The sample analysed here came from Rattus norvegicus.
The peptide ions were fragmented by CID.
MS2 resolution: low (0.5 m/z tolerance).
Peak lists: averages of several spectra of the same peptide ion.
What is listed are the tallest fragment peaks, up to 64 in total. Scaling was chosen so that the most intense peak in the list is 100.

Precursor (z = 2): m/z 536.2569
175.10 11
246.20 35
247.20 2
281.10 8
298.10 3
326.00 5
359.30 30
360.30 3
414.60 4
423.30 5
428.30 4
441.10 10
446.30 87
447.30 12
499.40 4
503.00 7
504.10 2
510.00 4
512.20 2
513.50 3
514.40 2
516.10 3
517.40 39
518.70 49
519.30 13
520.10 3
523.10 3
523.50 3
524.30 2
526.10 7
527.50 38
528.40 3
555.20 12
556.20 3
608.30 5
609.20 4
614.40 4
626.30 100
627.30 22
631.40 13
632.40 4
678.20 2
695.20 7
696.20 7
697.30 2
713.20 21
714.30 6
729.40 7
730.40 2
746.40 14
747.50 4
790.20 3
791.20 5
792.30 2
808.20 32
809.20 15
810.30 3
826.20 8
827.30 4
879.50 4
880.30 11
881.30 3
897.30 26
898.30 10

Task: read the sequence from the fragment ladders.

Since the precursor at m/z 536.2569 has charge 2+, its neutral mass is 1070.499 Da.

y ladder (C-terminus first), start = water + proton (19.018):
y1 175.10: +156.08 = R
y2 246.20: +71.10 = A
y3 359.30: +113.10 = L/I
y4 446.30: +87.00 = S
y5 517.40: +71.10 = A
y6 631.40: +114.00 = N
y7 746.40: +115.00 = D
The gap from the last y ion to the whole peptide (MH+) is 325.11, which corresponds to a gap, left open

b ions read from the N-terminal end; the starting point is a proton (1.007):
b? 441.10: +440.09 = a gap, left open
b? 555.20: +114.10 = N
b? 626.30: +71.10 = A
b? 713.20: +86.90 = S
b? 897.30: +184.10 = a gap that fits A + L/I, or P + S (order open)
How far from the last b ion to MH+ minus water? 156.20 = R

Putting the steps together: [gap 325.11]DNASLAR. This is not a full sequence. L stands for leucine or isoleucine, which have the same mass.

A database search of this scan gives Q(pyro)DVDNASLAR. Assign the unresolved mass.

325.11 = Q(pyro)DV (calculated 325.127)
Calculated mass 1070.499 Da; observed 1070.499 Da.

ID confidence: 0.99
Peak assignments:
175.10 y1
246.20 y2
298.10 a3
359.30 y3
360.30 y3 13C
428.30 y4-H2O
441.10 b4
446.30 y4
447.30 y4 13C
499.40 y5-H2O
517.40 y5
527.50 precursor-H2O²⁺
555.20 b5
556.20 b5 13C
608.30 b6-H2O
614.40 y6-NH3
626.30 b6
627.30 b6 13C
631.40 y6
632.40 y6 13C
695.20 b7-H2O
713.20 b7
714.30 b7 13C
729.40 y7-NH3
730.40 y7-NH3 13C
746.40 y7
747.50 y7 13C
879.50 b9-H2O
880.30 b9-NH3
881.30 b9-NH3 13C
897.30 b9
898.30 b9 13C